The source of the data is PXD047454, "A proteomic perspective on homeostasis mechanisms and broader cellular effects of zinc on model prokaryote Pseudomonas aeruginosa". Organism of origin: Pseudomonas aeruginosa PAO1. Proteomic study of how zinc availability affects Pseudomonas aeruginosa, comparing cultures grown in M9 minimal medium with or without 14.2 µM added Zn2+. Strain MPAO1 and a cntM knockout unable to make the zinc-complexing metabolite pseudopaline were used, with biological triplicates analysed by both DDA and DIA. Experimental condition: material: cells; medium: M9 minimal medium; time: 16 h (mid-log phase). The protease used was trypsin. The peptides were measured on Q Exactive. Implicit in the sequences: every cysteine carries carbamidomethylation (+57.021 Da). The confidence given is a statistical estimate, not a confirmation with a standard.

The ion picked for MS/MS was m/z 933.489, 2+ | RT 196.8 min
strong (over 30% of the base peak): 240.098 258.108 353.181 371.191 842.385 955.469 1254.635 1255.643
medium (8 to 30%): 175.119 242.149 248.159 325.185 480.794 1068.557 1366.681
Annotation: [(240.10, "b(2)-H2O"), (242.15, "int QL"), (248.16, "y(2)"), (258.11, "b(2)"), (353.18, "b(3)-H2O"), (371.19, "b(3)"), (842.39, "y(7)"), (955.47, "y(8)"), (1068.56, "y(9)"), (1254.64, "y(10)"), (1255.64, "y(10) isotope")]
Top hit: EQLLQWLLSNETYTK (prob. 0.99)
PTMs: none
Elemental formula: C85H132N20O27
Intensity explained: 88%
Backbone bonds with an ion: 7 of 14
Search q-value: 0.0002
Protein match: Probable ATP-dependent RNA helicase (PA3466, Q9HYE0)
Location: 236-250
Species: Pseudomonas aeruginosa
Stretches of unproven order: E1-Q2, L4-Q5, S9-Y13, T14-K15